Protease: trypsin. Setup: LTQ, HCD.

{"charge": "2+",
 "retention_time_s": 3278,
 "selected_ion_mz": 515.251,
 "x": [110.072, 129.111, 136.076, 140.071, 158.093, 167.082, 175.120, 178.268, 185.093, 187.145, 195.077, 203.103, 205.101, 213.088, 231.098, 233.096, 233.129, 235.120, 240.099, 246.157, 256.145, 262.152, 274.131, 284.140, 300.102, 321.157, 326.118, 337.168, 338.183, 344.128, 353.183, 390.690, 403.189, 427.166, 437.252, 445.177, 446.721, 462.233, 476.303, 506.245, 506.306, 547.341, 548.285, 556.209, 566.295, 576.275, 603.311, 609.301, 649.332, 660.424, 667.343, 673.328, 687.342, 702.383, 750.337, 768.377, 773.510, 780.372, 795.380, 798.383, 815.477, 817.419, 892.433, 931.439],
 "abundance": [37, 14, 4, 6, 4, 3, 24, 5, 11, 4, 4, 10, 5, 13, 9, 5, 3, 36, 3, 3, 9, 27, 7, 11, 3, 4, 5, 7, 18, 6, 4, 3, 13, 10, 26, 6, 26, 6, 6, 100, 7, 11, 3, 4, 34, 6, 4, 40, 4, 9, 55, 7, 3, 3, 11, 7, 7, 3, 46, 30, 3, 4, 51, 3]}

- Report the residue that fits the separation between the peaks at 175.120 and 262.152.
  The gap amounts to 87.032; the matching residue is serine (S) at residue mass 87.032.

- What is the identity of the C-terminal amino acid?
  Arginine, written R.

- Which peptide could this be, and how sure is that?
  HPWFAESR (confidence 0.99)

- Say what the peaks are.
  imm(H) (110.072), y1-NH3 (158.093), y1 (175.120), b2 (235.120), internal-PW-CO (256.145), y2 (262.152), internal-PW (284.140), b3-H2O (403.189), y7 2+ (446.721), y4 (462.233), precursor-H2O 2+ (506.245), y5 (609.301), b6-H2O (750.337), y6 (795.380), y7 (892.433)

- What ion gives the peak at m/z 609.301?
  m/z 609.301 is labelled y5, which refers to the last 5 residues (FAESR), charge 1+.

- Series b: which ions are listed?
  b2.

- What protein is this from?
  Probable alpha-glucosidase protein (RHE_CH03095, Q2K5M5), residues 114 to 121.